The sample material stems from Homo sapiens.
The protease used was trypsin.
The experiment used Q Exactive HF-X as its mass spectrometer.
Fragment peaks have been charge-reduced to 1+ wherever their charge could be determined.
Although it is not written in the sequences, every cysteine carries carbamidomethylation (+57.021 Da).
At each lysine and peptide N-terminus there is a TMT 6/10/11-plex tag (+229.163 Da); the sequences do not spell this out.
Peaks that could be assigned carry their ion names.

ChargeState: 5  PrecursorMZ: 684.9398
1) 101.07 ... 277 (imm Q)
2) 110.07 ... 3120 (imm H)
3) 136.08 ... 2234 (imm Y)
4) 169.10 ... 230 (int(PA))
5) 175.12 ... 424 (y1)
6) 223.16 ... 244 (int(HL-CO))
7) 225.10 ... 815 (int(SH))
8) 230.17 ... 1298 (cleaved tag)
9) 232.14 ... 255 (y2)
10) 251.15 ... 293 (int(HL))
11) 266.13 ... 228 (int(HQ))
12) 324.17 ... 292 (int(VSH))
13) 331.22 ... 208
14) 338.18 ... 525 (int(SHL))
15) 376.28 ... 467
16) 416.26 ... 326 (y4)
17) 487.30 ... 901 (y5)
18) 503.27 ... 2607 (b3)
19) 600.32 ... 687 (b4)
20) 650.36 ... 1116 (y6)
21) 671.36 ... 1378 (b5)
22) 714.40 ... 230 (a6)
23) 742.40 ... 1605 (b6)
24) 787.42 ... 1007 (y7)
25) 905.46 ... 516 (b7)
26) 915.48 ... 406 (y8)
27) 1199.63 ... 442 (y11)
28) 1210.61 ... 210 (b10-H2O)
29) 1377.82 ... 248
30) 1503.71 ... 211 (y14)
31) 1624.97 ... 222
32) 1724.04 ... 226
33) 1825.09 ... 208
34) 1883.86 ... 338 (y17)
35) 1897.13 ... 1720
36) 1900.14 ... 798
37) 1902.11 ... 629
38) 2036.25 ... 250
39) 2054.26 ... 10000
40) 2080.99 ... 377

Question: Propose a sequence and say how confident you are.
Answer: ASDPAAYVSHLPVHQDGSCNGLQHYAALGR, 0.99

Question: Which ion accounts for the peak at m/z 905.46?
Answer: The peak at m/z 905.46 is assigned to b7, which represents the first 7 residues (ASDPAAY), charge 1+.

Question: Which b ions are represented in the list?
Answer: b3, b4, b5, b6 and b7.